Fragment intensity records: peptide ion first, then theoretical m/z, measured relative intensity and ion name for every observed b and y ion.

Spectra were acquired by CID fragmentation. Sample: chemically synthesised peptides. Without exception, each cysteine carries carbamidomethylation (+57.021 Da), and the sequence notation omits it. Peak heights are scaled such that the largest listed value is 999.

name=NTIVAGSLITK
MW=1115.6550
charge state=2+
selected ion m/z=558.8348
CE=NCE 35
216.098(200) <b2> / 248.160(80) <y2> / 329.182(390) <b3> / 361.245(50) <y3> / 394.747(20) <y8 2+>
428.250(290) <b4> / 451.289(100) <y9 2+> / 474.329(40) <y4> / 499.287(220) <b5> / 501.813(30) <y10 2+>
618.382(519) <y6> / 643.341(30) <b7> / 689.419(509) <y7> / 756.425(50) <b8> / 788.488(999) <y8>
869.509(70) <b9> / 901.572(350) <y9> / 970.557(80) <b10>
END

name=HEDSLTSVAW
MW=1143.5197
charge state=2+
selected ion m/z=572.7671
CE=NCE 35
205.097(350) <y1> / 276.134(440) <y2> / 375.203(30) <y3> / 435.204(170) <b8 2+> / 462.235(140) <y4>
469.168(20) <b4> / 470.722(589) <b9 2+> / 563.282(400) <y5> / 582.252(30) <b5> / 683.299(100) <b6>
770.332(60) <b7> / 869.400(659) <b8> / 940.437(999) <b9>
END

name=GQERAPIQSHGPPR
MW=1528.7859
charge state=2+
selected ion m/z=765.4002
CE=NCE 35
272.172(10) <y2> / 315.130(30) <b3> / 369.224(150) <y3> / 426.246(300) <y4> / 471.231(380) <b4>
494.770(60) <y9 2+> / 530.288(50) <y10 2+> / 542.268(190) <b5> / 552.781(20) <b10 2+> / 563.305(250) <y5>
581.292(90) <b11 2+> / 608.339(769) <y11 2+> / 629.818(90) <b12 2+> / 639.321(20) <b6> / 650.337(240) <y6>
672.860(90) <y12 2+> / 678.344(50) <b13 2+> / 736.889(50) <y13 2+> / 752.405(90) <b7> / 778.395(160) <y7>
880.464(180) <b8> / 891.480(50) <y8> / 967.496(110) <b9> / 988.532(999) <y9> / 1059.569(729) <y10>
1104.554(440) <b10> / 1161.576(460) <b11> / 1215.671(10) <y11> / 1258.629(20) <b12> / 1355.682(50) <b13>
END

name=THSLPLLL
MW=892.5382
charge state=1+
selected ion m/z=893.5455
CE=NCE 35
326.146(50) <b3> / 439.230(210) <b4> / 455.323(430) <y4> / 536.283(20) <b5> / 568.407(110) <y5>
649.367(160) <b6> / 655.439(60) <y6> / 762.451(999) <b7> / 792.498(20) <y7>
END

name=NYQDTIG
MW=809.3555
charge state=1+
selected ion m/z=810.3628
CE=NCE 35
406.172(50) <b3> / 521.199(80) <b4> / 533.257(40) <y5> / 622.247(240) <b5> / 735.331(999) <b6>
END

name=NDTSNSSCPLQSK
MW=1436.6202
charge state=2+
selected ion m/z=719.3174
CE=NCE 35
230.077(74) <b2> / 234.145(240) <y2> / 331.125(111) <b3> / 362.203(166) <y3> / 410.205(19) <y7 2+>
418.157(74) <b4> / 475.287(37) <y4> / 510.743(37) <y9 2+> / 532.200(130) <b5> / 554.259(130) <y10 2+>
572.340(999) <y5> / 604.782(185) <y11 2+> / 619.232(314) <b6> / 662.296(314) <y12 2+> / 706.264(130) <b7>
732.371(314) <y6> / 819.403(278) <y7> / 866.294(259) <b8> / 906.435(259) <y8> / 963.347(37) <b9>
1020.478(314) <y9> / 1076.431(185) <b10> / 1107.510(370) <y10> / 1204.490(222) <b11> / 1208.558(111) <y11>
1291.522(166) <b12>
END

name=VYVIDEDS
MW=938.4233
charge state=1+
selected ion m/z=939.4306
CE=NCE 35
350.119(20) <y3> / 362.207(170) <b3> / 465.146(40) <y4> / 475.292(150) <b4> / 578.230(250) <y5>
590.318(160) <b5> / 677.299(220) <y6> / 719.361(440) <b6> / 834.388(999) <b7> / 840.362(20) <y7>
END